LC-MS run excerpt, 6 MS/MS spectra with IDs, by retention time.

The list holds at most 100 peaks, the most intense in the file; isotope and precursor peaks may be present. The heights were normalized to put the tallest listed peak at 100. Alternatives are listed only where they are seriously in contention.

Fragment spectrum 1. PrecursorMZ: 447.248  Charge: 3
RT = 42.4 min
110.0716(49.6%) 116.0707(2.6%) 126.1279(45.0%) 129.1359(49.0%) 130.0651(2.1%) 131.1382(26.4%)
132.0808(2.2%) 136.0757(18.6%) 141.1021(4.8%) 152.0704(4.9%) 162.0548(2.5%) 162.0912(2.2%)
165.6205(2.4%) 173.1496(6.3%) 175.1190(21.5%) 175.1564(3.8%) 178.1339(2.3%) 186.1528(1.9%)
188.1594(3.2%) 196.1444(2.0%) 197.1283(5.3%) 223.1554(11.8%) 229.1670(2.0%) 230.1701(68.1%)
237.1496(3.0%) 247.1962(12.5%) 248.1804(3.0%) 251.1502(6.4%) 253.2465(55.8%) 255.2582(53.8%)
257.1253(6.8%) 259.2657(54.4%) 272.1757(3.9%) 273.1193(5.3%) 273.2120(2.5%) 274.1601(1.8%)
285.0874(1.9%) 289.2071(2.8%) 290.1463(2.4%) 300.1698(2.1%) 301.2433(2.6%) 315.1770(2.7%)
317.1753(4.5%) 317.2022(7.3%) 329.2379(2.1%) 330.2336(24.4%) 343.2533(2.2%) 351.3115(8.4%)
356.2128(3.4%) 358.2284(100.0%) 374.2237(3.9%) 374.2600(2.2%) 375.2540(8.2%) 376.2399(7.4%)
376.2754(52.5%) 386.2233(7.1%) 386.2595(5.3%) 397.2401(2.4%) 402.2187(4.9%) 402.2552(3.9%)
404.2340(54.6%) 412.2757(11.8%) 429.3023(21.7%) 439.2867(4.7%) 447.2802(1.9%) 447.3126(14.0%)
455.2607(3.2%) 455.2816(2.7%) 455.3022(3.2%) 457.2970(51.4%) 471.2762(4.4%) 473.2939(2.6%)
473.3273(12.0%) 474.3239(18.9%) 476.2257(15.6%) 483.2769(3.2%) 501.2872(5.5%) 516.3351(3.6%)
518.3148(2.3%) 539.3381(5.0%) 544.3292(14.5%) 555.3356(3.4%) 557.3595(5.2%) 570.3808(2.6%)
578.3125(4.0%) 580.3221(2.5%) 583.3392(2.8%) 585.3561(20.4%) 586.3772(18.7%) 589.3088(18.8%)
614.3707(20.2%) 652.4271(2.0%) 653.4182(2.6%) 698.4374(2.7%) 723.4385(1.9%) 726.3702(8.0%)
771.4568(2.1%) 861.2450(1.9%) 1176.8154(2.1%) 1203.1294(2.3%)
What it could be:
#1 [TMT6plex]-SSPIHIWDR (99%)
Ions assigned: H immonium = 110.07; reporter ion = 126.13; reporter ion = 129.14; reporter ion = 131.14; y1 = 175.12; tag ion = 230.17; y2-NH3 = 273.12; a1 = 289.21; y2 = 290.15; b1 = 317.20; a2 = 376.24; b2-H2O = 386.22; b2 = 404.23; a3 = 473.29; y3 = 476.23; b3-H2O = 483.28; b3 = 501.29; a4 = 586.38; y4 = 589.31; b4 = 614.37; y5 = 726.37

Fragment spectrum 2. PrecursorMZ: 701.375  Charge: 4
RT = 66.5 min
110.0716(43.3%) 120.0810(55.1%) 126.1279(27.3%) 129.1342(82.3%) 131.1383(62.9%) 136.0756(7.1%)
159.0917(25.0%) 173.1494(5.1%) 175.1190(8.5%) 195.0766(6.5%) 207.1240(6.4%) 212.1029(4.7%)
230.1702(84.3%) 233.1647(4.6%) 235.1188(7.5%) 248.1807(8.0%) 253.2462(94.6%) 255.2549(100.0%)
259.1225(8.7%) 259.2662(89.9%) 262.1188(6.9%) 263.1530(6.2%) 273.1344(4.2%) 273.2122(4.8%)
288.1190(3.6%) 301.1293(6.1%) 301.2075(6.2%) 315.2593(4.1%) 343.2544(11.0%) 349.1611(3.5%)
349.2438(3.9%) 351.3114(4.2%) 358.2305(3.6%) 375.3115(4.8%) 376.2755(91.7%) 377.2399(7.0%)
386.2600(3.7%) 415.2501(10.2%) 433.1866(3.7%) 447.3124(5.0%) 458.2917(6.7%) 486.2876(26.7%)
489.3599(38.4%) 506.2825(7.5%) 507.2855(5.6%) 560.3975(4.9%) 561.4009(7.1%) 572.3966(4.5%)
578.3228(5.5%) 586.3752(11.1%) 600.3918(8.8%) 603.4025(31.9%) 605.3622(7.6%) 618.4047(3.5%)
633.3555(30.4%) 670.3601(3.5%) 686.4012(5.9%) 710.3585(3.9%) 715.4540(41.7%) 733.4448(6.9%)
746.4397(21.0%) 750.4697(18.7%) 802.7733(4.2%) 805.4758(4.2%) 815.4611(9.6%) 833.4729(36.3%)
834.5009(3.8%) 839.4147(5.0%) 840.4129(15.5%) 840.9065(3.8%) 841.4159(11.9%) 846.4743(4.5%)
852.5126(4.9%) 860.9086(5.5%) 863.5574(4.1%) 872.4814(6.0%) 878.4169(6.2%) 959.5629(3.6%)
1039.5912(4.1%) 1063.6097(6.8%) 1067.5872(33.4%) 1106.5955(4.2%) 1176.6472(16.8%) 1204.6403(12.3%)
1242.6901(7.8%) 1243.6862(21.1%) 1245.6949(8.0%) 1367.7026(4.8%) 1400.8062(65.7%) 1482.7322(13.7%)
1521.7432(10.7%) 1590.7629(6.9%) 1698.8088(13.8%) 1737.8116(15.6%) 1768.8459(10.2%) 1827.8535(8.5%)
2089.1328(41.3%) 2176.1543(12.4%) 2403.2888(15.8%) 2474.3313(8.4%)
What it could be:
#1 [TMT6plex]-ANAFLSPHHYDSEAILFNIK[TMT6plex]G (90%)
Ions assigned: H immonium = 110.07; F immonium = 120.08; reporter ion = 126.13; reporter ion = 129.13; reporter ion = 131.14; Y immonium = 136.08; tag ion = 230.17; a1 = 273.21; internal-SEA = 288.12; b1 = 301.21; b2 = 415.25; a3 = 458.29; b3 = 486.29; a4 = 605.36; b4 = 633.36; b5 = 746.44; a6 = 805.48; b6-H2O = 815.46; b6 = 833.47; a8 = 1039.59; b8 = 1067.59; a9 = 1176.65; b9 = 1204.64; b10 = 1367.70; b11 = 1482.73; b13 = 1698.81

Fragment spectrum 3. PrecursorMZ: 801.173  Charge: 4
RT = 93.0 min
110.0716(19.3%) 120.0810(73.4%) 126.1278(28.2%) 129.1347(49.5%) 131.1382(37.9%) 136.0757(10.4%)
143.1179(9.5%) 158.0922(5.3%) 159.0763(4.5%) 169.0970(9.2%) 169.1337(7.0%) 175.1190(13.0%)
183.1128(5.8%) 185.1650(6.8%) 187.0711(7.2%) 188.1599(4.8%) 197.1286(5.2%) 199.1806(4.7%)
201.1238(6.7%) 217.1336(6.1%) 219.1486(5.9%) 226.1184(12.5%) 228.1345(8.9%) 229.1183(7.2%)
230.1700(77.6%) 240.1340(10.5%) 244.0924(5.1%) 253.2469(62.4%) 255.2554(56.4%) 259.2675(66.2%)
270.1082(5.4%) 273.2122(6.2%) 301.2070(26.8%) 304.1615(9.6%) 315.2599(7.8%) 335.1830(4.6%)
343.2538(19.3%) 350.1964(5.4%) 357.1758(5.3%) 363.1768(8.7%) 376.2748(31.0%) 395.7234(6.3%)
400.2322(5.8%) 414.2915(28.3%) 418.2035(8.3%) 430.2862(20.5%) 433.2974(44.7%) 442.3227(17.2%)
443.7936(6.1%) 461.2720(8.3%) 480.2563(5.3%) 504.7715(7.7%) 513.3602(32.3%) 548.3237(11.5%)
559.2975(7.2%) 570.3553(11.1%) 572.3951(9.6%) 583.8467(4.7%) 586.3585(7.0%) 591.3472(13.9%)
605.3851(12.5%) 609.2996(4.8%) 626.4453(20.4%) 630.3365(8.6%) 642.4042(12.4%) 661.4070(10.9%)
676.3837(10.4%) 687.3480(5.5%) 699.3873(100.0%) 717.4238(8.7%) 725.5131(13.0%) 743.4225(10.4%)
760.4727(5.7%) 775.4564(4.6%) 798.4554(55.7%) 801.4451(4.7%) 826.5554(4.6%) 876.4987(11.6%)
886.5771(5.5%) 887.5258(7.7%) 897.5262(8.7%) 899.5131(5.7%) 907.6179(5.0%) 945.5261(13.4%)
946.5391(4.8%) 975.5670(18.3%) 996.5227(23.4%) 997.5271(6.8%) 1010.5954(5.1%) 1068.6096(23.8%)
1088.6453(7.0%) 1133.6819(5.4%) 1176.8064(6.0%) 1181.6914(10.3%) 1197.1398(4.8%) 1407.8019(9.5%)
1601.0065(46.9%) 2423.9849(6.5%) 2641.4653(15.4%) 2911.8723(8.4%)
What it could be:
#1 [TMT6plex]-IVYFEDMNEGLESAPAAFVGLFHGK[TMT6plex] via the M+2 peak (85%)
Ions assigned: H immonium = 110.07; F immonium = 120.08; reporter ion = 126.13; reporter ion = 129.13; reporter ion = 131.14; Y immonium = 136.08; tag ion = 230.17; a1 = 315.26; b1 = 343.25; y1 = 376.27; y2 = 433.30; b2 = 442.32; y3 = 570.36; b3 = 605.39; y4 = 717.42; y6 = 887.53; b6 = 996.52; b6 isotope = 997.53

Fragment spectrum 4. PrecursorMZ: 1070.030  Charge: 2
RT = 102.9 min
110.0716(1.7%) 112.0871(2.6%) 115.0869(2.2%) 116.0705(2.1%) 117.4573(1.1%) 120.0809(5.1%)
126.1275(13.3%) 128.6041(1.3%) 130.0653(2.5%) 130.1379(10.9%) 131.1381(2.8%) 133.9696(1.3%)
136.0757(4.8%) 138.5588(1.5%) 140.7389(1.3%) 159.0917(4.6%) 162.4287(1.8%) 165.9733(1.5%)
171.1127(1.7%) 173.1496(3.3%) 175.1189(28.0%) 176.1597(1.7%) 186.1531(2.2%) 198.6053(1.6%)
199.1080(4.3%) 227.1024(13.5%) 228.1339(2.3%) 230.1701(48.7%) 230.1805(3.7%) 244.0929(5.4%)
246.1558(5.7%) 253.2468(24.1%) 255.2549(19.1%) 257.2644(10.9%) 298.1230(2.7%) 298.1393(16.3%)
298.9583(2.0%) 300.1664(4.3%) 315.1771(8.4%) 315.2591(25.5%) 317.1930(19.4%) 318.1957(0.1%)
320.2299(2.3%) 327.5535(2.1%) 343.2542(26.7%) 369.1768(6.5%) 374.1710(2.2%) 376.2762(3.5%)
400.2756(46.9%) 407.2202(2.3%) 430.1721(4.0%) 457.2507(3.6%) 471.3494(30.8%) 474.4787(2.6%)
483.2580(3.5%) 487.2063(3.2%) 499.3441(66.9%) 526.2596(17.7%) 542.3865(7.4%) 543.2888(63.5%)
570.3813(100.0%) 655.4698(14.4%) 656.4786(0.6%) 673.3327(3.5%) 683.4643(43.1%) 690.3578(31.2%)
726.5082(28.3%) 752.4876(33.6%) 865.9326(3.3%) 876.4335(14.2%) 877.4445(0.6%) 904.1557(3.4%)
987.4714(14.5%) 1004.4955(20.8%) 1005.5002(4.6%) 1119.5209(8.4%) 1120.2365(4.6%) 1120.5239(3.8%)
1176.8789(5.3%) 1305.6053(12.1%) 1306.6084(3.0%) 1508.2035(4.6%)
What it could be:
#1 [+229.1629]-IGVAIC[+45.9877]WDQWFPEAAR via the M+2 peak (90%)
Ions assigned: R-NH3 immonium = 112.09; F immonium = 120.08; reporter ion = 126.13; reporter ion = 130.14; reporter ion = 131.14; W immonium = 159.09; internal-VA = 171.11; y1 = 175.12; internal-PE-CO = 199.11; internal-PE = 227.10; internal-GVA = 228.13; tag ion = 230.17; internal-DQ = 244.09; y2 = 246.16; internal-PEA = 298.14; y3-NH3 = 300.17; a1 = 315.26; y3 = 317.19; y3 isotope = 318.20; b1 = 343.25; internal-PEAA = 369.18; internal-FPE = 374.17; b2 = 400.28; internal-WDQ = 430.17; a3 = 471.35; b3 = 499.34; y5-NH3 = 526.26; a4 = 542.39; y5 = 543.29; b4 = 570.38; a5 = 655.47; a5 isotope = 656.48; y6-NH3 = 673.33; b5 = 683.46; y6 = 690.36; y7 = 876.43; y7 isotope = 877.44; y8-NH3 = 987.47; y8 = 1004.50; y8 isotope = 1005.50; y9 = 1119.52; y9 isotope = 1120.52; y10 = 1305.61; y10 isotope = 1306.61

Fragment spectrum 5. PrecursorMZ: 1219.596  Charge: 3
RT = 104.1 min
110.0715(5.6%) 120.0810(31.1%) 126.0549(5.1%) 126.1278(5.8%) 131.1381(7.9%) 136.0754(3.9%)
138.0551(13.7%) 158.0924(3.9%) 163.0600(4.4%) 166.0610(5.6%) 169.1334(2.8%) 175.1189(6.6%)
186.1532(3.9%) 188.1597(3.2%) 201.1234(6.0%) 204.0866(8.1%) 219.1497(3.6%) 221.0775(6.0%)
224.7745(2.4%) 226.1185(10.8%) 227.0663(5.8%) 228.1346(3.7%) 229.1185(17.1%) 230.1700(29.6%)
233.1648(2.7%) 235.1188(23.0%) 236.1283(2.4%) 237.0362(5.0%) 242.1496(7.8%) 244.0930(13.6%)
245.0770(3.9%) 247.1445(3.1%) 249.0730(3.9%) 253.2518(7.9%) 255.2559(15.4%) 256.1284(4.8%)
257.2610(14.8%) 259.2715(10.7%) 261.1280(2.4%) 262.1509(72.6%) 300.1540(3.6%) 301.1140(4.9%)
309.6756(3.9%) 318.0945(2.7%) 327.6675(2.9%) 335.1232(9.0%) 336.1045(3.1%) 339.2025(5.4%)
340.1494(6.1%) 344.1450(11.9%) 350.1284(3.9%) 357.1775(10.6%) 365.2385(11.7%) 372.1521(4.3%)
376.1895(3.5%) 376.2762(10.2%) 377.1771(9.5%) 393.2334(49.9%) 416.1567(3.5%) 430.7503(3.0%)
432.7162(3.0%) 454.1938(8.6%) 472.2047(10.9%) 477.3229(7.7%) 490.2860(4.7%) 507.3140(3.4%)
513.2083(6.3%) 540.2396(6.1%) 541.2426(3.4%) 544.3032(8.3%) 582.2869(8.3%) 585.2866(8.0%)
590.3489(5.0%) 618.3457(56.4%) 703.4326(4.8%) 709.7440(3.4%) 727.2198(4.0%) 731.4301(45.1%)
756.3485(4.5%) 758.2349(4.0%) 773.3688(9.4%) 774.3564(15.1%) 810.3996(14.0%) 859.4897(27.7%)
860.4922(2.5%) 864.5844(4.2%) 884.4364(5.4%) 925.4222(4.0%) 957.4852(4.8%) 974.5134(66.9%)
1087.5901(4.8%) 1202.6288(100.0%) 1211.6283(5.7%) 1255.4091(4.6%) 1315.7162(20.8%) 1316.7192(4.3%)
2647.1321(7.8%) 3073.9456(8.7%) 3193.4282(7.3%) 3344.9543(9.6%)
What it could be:
#1 [+229.1629]-YPQLQDLDLFVSC[+45.9877]VEINEGALM[+15.9949]LPHYN[+0.9840]SR (90%)
Ions assigned: H immonium = 110.07; F immonium = 120.08; reporter ion = 126.13; reporter ion = 131.14; Y immonium = 136.08; y1-NH3 = 158.09; y1 = 175.12; internal-DL-CO = 201.12; internal-FV-CO = 219.15; internal-C[+45.9877]V-CO = 221.08; internal-PQ = 226.12; internal-IN = 228.13; internal-DL = 229.12; tag ion = 230.17; internal-PH = 235.12; internal-SC[+45.9877] = 237.04; internal-QL = 242.15; internal-QD = 244.09; internal-FV = 247.14; internal-C[+45.9877]V = 249.07; internal-LM[+15.9949] = 261.13; y2 = 262.15; internal-NEG = 301.11; internal-VSC[+45.9877]-H2O = 318.09; internal-VSC[+45.9877] = 336.10; internal-PQL = 339.20; internal-DLD = 344.15; internal-LQD = 357.18; a1 = 365.24; internal-NEGA = 372.15; internal-DLF = 376.19; y3 = 377.18; b1 = 393.23; internal-HYN[+0.9840] = 416.16; internal-QDLD = 472.20; b2 = 490.29; internal-PHYN[+0.9840] = 513.21; y4 = 540.24; y4 isotope = 541.24; internal-PQLQD = 582.29; a3 = 590.35; b3 = 618.35; a4 = 703.43; b4 = 731.43; y6-H2O = 756.35; y6 = 774.36; b5 = 859.49; b5 isotope = 860.49; b6-NH3 = 957.49; b6 = 974.51; b7 = 1087.59; b8 = 1202.63; b9 = 1315.72; b9 isotope = 1316.72

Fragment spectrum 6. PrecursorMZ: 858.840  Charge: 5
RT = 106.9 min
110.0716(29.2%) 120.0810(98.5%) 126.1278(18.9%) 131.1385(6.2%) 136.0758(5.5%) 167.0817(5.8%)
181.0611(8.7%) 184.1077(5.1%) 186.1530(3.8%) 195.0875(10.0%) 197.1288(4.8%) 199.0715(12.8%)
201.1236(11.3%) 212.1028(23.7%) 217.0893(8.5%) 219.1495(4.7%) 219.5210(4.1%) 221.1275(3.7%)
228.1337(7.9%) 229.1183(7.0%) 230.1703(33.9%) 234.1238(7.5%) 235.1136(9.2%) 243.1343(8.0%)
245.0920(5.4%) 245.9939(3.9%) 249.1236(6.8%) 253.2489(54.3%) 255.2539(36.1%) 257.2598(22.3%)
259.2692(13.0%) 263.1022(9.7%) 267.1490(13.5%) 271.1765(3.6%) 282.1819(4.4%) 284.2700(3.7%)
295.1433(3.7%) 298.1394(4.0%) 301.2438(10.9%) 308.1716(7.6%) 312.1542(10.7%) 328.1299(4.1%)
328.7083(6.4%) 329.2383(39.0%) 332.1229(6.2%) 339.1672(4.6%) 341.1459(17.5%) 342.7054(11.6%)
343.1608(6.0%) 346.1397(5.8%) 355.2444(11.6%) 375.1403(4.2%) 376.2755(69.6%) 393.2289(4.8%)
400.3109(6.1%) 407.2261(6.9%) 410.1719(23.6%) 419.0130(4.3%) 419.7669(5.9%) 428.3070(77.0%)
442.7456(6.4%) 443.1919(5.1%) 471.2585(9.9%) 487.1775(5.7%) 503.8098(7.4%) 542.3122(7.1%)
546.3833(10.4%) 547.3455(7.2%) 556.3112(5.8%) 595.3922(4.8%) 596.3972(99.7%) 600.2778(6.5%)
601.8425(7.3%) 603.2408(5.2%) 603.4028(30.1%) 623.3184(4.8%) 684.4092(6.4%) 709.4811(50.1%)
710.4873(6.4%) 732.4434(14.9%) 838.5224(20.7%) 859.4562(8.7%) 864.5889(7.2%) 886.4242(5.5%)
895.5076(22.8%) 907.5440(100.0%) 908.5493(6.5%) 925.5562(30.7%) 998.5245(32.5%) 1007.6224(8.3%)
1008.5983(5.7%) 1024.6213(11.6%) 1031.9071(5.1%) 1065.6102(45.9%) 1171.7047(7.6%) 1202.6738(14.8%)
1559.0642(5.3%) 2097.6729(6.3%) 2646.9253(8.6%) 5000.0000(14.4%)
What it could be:
#1 [TMT6plex]-VVPALESVFFDLNFTPNEFDSFDEVHGLYEGGIK[TMT6plex] (90%)
Ions assigned: H immonium = 110.07; F immonium = 120.08; reporter ion = 126.13; reporter ion = 131.14; Y immonium = 136.08; internal-PN-CO = 184.11; internal-HG = 195.09; internal-VP = 197.13; internal-DL-CO = 201.12; internal-PN = 212.10; internal-FT-CO = 221.13; internal-LN = 228.13; internal-DL = 229.12; tag ion = 230.17; internal-LE = 243.13; internal-FT = 249.12; internal-FD = 263.10; internal-FF-CO = 267.15; internal-PAL = 282.18; internal-FF = 295.14; a1 = 301.24; internal-HGL = 308.17; b1 = 329.24; internal-PNE = 341.15; internal-DLN = 343.16; y1 = 376.28; a2 = 400.31; internal-FFD = 410.17; b2 = 428.31; y3 = 546.38; b4 = 596.40; y9^2+ = 601.84; internal-PNEFD = 603.24; y4 = 603.40; b5 = 709.48; b5 isotope = 710.49; y5 = 732.44; b6 = 838.52; y6 = 895.51; b7-H2O = 907.54; b7-H2O isotope = 908.55; b7 = 925.56; y7 = 1008.60; b8 = 1024.62; y8 = 1065.61; y9 = 1202.67

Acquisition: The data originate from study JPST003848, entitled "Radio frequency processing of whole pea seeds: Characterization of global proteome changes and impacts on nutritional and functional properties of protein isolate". Organism of origin: Lathyrus oleraceus subsp. oleraceus. Recorded for this sample: material: seed protein isolate. The protease used was trypsin. Instrument = Q Exactive.